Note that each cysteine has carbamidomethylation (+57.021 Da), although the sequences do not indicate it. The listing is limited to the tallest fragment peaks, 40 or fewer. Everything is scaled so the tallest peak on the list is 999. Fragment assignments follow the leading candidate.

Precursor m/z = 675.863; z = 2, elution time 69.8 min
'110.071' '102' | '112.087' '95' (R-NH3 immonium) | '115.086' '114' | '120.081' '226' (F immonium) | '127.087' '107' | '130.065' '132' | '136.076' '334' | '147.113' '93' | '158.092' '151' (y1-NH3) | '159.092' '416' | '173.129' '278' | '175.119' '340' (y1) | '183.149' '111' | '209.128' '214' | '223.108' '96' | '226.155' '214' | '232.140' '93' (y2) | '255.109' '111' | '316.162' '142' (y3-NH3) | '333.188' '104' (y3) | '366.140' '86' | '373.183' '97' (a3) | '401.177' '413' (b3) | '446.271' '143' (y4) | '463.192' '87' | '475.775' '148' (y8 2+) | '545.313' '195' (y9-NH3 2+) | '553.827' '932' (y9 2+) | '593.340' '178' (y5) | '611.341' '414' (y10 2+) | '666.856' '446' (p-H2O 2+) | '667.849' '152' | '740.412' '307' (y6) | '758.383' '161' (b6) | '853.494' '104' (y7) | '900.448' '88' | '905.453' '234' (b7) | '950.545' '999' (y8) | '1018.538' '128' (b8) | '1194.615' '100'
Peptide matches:
* EDRPLFFLTGR [confident, 99%]
Intensity explained: 68%
Bond coverage: 10 of 10
From protein: Protein GREB1 (GREB1, Q4ZG55)
Organism: Homo sapiens
Precursor neutral mass: 1349.711 Da
Residues whose order the peaks leave open: none

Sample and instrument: The biological source of the sample is Homo sapiens. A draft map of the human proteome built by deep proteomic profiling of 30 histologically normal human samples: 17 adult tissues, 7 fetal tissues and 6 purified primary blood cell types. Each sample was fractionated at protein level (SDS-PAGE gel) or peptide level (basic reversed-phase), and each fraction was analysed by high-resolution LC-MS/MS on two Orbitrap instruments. Sample details: clinical group: histologically normal; time: adult; material: testis; extract: SDS-PAGE gel protein fractionation; method: gel fractionation, LTQ Orbitrap Elite; fraction: 05. Enzymatic digestion was performed using trypsin. The fragments were produced by HCD.